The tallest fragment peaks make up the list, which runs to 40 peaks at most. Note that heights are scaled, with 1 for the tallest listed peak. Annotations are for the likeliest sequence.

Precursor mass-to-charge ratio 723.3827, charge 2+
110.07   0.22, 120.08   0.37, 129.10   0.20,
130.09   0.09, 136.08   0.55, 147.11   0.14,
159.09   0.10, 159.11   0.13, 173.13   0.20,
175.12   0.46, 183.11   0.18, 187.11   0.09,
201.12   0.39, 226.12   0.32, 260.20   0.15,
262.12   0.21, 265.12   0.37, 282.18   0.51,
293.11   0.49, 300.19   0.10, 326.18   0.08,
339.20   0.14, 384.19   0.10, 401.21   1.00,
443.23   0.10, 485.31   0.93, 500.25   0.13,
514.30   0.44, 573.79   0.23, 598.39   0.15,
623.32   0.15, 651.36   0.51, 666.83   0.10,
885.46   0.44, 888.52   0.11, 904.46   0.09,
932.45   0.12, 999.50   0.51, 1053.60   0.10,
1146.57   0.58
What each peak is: y1 +R = 175.12; y3 +PE = 401.21; y4 +L = 514.30; y5 +H = 651.36; y7 +YA = 885.46; y7++ = 443.23; y8 +N = 999.50; y8++ = 500.25; y9 +F = 1146.57; y9++ = 573.79; y10++ +V = 623.32; y11++ +S = 666.83; b2 +LS = 201.12; b3 +V = 300.19; y3-NH3 = 384.19; b2-H2O = 183.11; b3-H2O = 282.18; a2 = 173.13; internal SV-CO = 159.11; internal SV = 187.11; internal FN = 262.12; H immonium = 110.07; F immonium = 120.08; Y immonium = 136.08
Top candidate: LSVFNYAHLPER - 99%
Mods: none
Molecular formula: C67H100N18O18
Share of listed intensity explained: 68%
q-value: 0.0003
Precursor neutral mass: 1444.751 Da
Order taken from the database: Y6-A7, P10-E11

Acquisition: Protein digestion was performed with trypsin. Instrument for these spectra: Q Exactive.